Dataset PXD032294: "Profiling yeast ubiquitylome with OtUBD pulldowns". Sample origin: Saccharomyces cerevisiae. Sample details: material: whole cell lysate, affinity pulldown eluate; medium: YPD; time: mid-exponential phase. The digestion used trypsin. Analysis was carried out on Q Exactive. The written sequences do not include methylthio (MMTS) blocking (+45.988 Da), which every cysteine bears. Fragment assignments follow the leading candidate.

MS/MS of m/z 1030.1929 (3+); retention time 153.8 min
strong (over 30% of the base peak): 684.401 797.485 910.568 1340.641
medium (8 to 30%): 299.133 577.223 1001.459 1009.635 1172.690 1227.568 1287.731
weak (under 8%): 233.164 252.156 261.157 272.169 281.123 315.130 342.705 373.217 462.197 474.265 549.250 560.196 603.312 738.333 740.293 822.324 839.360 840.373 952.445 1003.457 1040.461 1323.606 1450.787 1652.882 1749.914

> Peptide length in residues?
27 residues.

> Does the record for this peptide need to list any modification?
No modifications to list.

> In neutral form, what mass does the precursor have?
The m/z less the proton mass (1.00728), all multiplied by 3, is 3087.557 Da.

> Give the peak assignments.
684.40 is y6, 910.57 is y8, 1340.64 is b12, 797.49 is y7, 1009.64 is y9, 577.22 is internal-PSNYD, 1227.57 is b11, 1287.73 is y11, 1001.46 is b9, 1172.69 is y10, 299.13 is internal-PSN, 261.16 is b2, 474.27 is y4, 233.16 is a2, 373.22 is y3, 462.20 is internal-PSNY, 1450.79 is y12, 1040.46 is b18²⁺, 281.12 is internal-PSN-H2O, 272.17 is y2, 603.31 is b5, 1323.61 is b12-NH3, 342.71 is y6²⁺

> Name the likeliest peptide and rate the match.
  FLENVSSHSPELPSNYDYVLLPITTPR 99%

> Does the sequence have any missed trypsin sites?
No.

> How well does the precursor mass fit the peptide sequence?
The error is +0.5 ppm relative to the theoretical m/z of 1030.1924.

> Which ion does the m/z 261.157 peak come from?
That's b2 at m/z 261.157, in other words the first 2 residues (FL), charge 1+.